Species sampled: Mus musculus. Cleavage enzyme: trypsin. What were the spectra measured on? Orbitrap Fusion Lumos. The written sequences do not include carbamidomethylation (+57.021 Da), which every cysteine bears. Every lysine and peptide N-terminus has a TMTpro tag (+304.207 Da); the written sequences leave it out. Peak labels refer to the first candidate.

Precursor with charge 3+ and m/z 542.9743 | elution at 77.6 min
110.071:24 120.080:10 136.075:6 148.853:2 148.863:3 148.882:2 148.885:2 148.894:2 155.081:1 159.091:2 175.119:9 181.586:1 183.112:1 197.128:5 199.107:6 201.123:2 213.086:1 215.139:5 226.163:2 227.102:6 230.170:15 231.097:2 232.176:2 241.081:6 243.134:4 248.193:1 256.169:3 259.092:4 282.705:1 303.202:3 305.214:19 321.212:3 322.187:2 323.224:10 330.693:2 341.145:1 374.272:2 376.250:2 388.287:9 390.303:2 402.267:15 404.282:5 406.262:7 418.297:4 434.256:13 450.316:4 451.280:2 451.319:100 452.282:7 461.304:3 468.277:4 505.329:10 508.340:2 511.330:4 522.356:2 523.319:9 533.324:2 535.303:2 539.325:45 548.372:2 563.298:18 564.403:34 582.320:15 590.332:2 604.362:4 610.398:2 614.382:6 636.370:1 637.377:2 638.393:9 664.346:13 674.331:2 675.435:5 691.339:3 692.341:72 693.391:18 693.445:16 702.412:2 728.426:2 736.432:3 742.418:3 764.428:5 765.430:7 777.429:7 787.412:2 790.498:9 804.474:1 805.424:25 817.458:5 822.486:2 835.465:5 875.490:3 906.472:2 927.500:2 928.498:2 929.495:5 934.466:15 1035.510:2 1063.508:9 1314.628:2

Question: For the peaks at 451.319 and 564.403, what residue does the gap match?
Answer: A residue mass of 113.084, that of leucine or isoleucine (L/I), matches the observed gap of 113.084.

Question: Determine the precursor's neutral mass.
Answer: 1625.901 Da, i.e. (m/z − 1.00728) × 3.

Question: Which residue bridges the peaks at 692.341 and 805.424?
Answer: Gap of 113.083 observed, consistent with residue mass 113.084 for leucine or isoleucine (L/I).

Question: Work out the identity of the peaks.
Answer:
y1+ +K: 451.319
y1++: 226.163
y2+ +L: 564.403
y2++: 282.705
y3+ +E: 693.445
y4+ +E: 822.486
b1+ +E: 434.256
b2+ +E: 563.298
b3+ +E: 692.341
b4+ +L: 805.424
b5+ +E: 934.466
b6+ +E: 1063.508
y3-H2O+: 675.435
y4-H2O+: 804.474
b3-H2O+: 674.331
b4-H2O+: 787.412
a1+: 406.262
a2+: 535.303
a3+: 664.346
a4+: 777.429
a5+: 906.472
a6+: 1035.510
internal EL-CO: 215.139
internal EE-CO: 231.097
internal EE-H2O: 241.081
internal EL: 243.134
internal EE: 259.092
intact tag: 305.214

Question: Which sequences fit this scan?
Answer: EEELEELK
Confidence: 0.99